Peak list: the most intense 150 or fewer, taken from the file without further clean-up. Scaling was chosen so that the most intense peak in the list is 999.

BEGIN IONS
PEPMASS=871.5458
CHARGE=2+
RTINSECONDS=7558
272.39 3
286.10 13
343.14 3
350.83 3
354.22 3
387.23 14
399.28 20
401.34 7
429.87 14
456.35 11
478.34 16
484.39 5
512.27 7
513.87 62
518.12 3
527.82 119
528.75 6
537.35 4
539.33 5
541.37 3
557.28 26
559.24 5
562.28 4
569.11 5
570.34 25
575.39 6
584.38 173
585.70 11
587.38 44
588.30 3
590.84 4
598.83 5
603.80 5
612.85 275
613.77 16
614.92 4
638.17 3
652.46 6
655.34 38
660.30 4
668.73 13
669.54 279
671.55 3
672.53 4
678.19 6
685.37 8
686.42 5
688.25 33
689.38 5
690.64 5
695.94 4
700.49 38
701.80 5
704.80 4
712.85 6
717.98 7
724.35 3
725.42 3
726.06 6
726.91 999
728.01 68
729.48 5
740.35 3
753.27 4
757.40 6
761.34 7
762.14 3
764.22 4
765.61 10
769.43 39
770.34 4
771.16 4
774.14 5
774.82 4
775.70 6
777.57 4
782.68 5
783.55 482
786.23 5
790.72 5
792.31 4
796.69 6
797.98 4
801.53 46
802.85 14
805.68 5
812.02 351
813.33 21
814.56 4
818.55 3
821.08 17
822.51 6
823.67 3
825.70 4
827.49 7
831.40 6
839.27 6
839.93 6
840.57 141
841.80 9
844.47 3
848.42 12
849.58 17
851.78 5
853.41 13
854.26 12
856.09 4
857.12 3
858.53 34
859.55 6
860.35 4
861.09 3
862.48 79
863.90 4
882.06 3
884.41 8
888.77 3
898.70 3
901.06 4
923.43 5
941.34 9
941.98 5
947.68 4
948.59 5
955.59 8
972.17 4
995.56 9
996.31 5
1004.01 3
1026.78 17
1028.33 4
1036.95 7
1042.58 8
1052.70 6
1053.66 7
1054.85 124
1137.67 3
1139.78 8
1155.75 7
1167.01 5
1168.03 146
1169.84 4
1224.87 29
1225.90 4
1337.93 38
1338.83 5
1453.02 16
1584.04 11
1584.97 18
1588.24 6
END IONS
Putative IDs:
1) [+229.1629]-K[+229.1629]ITGPVIGIDLGT - confident, 99%
PTMs: a TMT 6/10/11-plex tag on the N-terminus and a TMT 6/10/11-plex tag on K1 | Formula: C74[13C]8H142N16[15N]2O22 | Bond coverage: 10 of 12 | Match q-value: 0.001 | Protein: Luminal-binding protein 4 (PAPYR_3039, A0ABQ8UTB7) | Taxon: Paratrimastix pyriformis | Residues whose order the peaks leave open: P5-V6, L11-G12
Peak labels: {"527.82": "b6 2+", "557.28": "y6-H2O", "584.38": "b7 2+", "587.38": "b1", "588.30": "b1 M+1", "612.85": "b8 2+", "669.54": "b9 2+", "688.25": "y7", "689.38": "y7 M+1", "700.49": "b2", "726.91": "b10 2+", "769.43": "y8-H2O", "770.34": "y8-H2O M+1", "783.55": "b3-H2O or b11 2+", "801.53": "b3", "812.02": "b12 2+", "840.57": "b4-H2O", "858.53": "b4", "859.55": "b4 M+1", "862.48": "precursor-H2O 2+", "1054.85": "b6", "1168.03": "b7", "1224.87": "b8", "1225.90": "b8 M+1", "1337.93": "b9", "1338.83": "b9 M+1"}

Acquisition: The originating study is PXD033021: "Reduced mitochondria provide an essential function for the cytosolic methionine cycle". Species of origin: Paratrimastix pyriformis. Recorded for this sample: material: cells; tmt channels: differential centrifugation subcellular fractions (LOPIT). Digest: trypsin. Acquisition: CID on Orbitrap Fusion. Fragment m/z values are accurate only to about 0.5.